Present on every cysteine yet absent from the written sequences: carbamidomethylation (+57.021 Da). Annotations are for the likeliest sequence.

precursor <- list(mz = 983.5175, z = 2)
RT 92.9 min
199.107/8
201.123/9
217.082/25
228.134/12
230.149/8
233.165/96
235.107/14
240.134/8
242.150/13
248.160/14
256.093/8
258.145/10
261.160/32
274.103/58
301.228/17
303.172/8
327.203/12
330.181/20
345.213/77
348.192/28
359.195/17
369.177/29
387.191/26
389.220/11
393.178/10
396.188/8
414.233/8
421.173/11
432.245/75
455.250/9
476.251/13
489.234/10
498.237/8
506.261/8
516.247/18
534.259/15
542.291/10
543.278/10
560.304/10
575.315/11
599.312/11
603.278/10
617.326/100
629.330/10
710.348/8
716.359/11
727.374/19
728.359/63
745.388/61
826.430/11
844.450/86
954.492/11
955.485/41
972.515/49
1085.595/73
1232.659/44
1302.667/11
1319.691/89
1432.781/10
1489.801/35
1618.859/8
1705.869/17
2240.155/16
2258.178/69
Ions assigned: none made
Rank 1: no confident match

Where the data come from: The protease here was trypsin. These spectra were measured on Orbitrap Fusion Lumos.